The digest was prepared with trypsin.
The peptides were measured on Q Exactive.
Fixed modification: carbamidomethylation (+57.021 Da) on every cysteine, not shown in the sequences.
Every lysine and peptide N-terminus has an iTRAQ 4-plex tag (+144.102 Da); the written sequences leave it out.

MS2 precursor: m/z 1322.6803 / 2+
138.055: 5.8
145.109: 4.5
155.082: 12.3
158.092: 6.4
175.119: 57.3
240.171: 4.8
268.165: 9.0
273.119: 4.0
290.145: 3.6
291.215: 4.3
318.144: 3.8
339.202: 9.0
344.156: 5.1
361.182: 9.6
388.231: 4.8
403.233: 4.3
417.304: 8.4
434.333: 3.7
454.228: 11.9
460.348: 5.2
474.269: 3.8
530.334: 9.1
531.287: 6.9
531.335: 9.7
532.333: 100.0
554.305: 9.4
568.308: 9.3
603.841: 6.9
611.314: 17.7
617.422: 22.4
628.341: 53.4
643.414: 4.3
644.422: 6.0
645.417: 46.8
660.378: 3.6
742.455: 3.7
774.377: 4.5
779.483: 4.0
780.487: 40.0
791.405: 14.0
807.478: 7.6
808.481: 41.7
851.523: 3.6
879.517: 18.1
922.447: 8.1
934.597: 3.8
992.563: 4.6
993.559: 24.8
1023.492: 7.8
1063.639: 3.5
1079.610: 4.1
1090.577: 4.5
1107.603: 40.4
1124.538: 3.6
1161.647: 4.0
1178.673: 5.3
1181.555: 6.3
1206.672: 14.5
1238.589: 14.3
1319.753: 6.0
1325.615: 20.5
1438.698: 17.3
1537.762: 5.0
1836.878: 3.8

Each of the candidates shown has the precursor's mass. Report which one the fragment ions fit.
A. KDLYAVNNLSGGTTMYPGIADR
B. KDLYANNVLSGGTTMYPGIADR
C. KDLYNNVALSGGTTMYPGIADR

The answer is B. Number of matched b and y ions: 22 for A, 25 for B and 21 for C.

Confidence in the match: almost certain, 99%
Peak identities: 145.109 is cleaved tag; 155.082 is PG internal; 158.092 is y1-NH3; 175.119 is y1; 268.165 is PGI internal; 273.119 is y2-NH3; 290.145 is y2; 318.144 is YPG internal; 339.202 is PGIA internal; 344.156 is y3-NH3; 361.182 is y3; 417.304 is b1; 454.228 is PGIAD internal; 474.269 is y4; 531.287 is y5; 532.333 is b2; 611.314 is y6-NH3; 617.422 is a3; 628.341 is y6; 645.417 is b3; 774.377 is y7-NH3; 780.487 is a4; 791.405 is y7; 808.481 is b4; 851.523 is a5; 879.517 is b5; 922.447 is y8; 993.559 is b6; 1023.492 is y9; 1079.610 is a7; 1090.577 is b7-NH3; 1107.603 is b7; 1124.538 is y10; 1178.673 is a8; 1181.555 is y11; 1206.672 is b8; 1238.589 is y12; 1319.753 is b9; 1325.615 is y13; 1438.698 is y14; 1537.762 is y15; 1836.878 is y18